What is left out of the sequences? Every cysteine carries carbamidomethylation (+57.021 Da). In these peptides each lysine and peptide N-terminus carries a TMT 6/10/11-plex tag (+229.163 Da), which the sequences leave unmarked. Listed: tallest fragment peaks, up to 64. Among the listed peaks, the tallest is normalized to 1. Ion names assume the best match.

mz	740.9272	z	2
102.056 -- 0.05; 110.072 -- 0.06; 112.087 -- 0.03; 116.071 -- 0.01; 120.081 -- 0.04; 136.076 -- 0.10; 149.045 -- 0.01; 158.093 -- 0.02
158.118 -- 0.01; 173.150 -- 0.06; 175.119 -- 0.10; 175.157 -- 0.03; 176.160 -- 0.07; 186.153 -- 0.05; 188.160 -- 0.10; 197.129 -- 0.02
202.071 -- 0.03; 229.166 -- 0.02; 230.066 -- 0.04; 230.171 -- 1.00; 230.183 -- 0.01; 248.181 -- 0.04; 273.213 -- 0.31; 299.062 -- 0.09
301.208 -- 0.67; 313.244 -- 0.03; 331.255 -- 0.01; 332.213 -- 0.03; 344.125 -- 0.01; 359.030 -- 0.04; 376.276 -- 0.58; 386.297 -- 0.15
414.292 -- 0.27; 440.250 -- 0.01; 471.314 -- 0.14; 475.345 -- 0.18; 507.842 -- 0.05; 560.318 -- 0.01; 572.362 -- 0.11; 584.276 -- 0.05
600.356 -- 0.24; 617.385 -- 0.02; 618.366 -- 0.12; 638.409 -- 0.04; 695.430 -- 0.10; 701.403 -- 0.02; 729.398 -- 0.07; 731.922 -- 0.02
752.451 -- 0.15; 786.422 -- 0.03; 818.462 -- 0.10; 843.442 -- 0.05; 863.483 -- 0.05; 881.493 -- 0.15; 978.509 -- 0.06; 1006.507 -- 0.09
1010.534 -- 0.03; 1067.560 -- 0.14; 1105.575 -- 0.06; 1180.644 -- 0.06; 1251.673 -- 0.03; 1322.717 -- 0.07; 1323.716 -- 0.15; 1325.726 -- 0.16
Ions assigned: y1 (376.276), y2 (475.345), y3 (638.409), y4 (695.430), y5 (752.451), y6 (881.493), y7 (1010.534), y8 (1067.560), y9 (1180.644), b1 (301.208), b2 (414.292), b3 (471.314), b4 (600.356), b5 (729.398), b6 (786.422), b7 (843.442), b8 (1006.507), b9 (1105.575), y6-H2O (863.483), a1 (273.213), a2 (386.297), a4 (572.362), a5 (701.403), a8 (978.509), prec-H2O^2 (731.922), imm(E) (102.056), imm(Y) (136.076), whole tag (230.171)
Assignment: AIGEEGGYVK
Confidence: very high, 99%
Other candidates: n/a
Formula: C61[13C]8H111N13[15N]2O20 | Monoisotopic mass: 1479.8339 Da | Bonds covered: 9 of 9 | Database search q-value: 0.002 | Protein match: Titin (Ttn, A2ASS6) | Position in protein: 33366-33375 | Taxon: Mus musculus | Neutral mass: 1479.840 Da | Stretches of unproven order: none

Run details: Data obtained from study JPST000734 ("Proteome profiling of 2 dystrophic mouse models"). Sample organism: Mus musculus. Recorded for this sample: strain: C57BL/6 background; material: tibialis anterior muscle; health: mixed: healthy and Duchenne muscular dystrophy models; multiplexed genotypes: wild type, mdx, mdx52 (3 mice each); fraction: IEF fraction 29. Digestion of the proteins employed trypsin. Instrument: Q Exactive, HCD.